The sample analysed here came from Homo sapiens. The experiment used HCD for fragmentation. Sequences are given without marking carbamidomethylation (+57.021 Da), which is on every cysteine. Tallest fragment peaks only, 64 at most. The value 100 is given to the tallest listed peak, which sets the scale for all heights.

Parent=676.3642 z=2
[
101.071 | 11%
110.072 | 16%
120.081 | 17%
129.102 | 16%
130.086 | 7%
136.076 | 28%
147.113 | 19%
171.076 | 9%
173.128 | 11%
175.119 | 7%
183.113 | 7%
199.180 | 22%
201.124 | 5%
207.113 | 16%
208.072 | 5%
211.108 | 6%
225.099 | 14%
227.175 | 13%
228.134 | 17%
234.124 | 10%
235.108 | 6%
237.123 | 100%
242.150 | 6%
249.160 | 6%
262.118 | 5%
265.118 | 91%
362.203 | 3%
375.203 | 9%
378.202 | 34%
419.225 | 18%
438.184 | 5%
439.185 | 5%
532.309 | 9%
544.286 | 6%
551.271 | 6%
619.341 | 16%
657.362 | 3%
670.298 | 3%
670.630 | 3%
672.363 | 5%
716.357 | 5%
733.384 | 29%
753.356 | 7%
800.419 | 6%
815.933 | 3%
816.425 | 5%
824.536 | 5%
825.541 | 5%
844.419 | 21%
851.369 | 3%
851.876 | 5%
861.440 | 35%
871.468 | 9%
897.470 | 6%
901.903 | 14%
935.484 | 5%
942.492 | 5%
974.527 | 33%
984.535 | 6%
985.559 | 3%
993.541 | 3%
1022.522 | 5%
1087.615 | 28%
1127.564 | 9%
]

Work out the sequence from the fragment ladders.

Since the precursor at m/z 676.3642 has charge 2+, its neutral mass is 1350.714 Da.

The y-ion series, read from the C-terminus, with a start of 19.018 (water plus a proton):
y1 147.113: +128.095 = K
y(n) 362.203: +215.090 = a gap consistent with N + T, or Q + S
y(n) 419.225: +57.022 = G
y(n) 532.309: +113.084 = L/I
y(n) 861.440: +329.131 = a stretch that the mass alone does not identify
y(n) 974.527: +113.087 = L/I
y(n) 1087.615: +113.088 = L/I
Mass difference, last y ion to MH+: 264.11 = a gap consistent with T + Y

The b series is read from the N-terminus and starts from a proton (1.007):
b2 265.118: +264.111 = a gap consistent with T + Y
b3 378.202: +113.084 = L/I
b5 619.341: +241.139 = a gap consistent with L/I + Q
b6 733.384: +114.043 = N

b 619.341 plus y 861.440 differs from the neutral mass plus two protons by 128.05 = Q
b 733.384 plus y 532.309 differs from the neutral mass plus two protons by 87.04 = S

From these steps alone: <gap 264.111>LLQNSLG<gap 215.090>K. L = Leu or Ile.

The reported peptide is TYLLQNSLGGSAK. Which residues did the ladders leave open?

Gap 264.111 -> TY (264.111)
Gap 215.090 -> GSA (215.091)
Calculated mass 1350.714 Da; observed 1350.714 Da.

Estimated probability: 99%
Peak labels: {"147.11": "y1", "362.20": "y4", "419.23": "y5", "532.31": "y6", "861.44": "y9", "974.53": "y10", "1087.62": "y11", "265.12": "b2", "378.20": "b3", "619.34": "b5", "733.38": "b6", "129.10": "y1-H2O", "130.09": "y1-NH3", "201.12": "y2-NH3", "844.42": "y9-NH3", "716.36": "b6-NH3", "237.12": "a2", "199.18": "internal-LL-CO", "227.18": "internal-LL", "228.13": "internal-LGG", "242.15": "internal-LQ", "101.07": "Imm-Q", "136.08": "Imm-Y"}